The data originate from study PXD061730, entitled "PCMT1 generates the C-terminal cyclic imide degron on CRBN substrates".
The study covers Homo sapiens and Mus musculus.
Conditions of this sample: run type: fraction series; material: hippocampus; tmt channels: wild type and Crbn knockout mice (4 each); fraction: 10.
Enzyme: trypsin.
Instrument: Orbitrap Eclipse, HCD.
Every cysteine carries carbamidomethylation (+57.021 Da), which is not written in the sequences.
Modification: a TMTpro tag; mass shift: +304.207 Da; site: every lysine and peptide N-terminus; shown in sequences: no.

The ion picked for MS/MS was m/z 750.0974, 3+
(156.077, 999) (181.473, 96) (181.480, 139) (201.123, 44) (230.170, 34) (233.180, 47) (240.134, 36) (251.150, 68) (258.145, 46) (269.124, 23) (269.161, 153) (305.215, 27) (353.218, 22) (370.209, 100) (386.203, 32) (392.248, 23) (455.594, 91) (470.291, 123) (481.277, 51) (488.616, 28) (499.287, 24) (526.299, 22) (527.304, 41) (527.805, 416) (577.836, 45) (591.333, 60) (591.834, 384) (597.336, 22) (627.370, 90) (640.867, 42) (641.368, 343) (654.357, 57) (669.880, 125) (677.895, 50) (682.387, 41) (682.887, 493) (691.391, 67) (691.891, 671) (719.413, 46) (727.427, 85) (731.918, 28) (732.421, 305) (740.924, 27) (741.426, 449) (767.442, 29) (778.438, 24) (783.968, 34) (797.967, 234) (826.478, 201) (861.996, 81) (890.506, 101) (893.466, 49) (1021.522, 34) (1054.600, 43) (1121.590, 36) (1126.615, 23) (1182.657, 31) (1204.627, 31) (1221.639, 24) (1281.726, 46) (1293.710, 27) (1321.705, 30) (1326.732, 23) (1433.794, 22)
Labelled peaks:
y1 +H 156.077
y2 +L 269.161
y3 +T 370.209
y5 +GV 526.299
y6 +A 597.336
y7 +G 654.357
y8 +I 767.442
b1 +S 392.248
b3++ +KD 470.291
b4 +D 1054.600
b4++ 527.805
b5 +Q 1182.657
b5++ 591.834
b6 +V 1281.726
b6++ 641.368
b7++ +T 691.891
b8++ +V 741.426
b9++ +I 797.967
b10++ +G 826.478
b11++ +A 861.996
b12++ +G 890.506
y2-H2O 251.150
b7-H2O++ 682.887
b8-H2O++ 732.421
internal VT 201.123
internal GVT-H2O 240.134
internal GVT 258.145
cleaved tag 305.215
Putative peptide: SKDDQVTVIGAGVTLH 99%
Modifications: only the fixed ones; Share of listed intensity explained: 77%; Backbone bonds with an ion: 14 of 15; Neutral mass: 2247.270 Da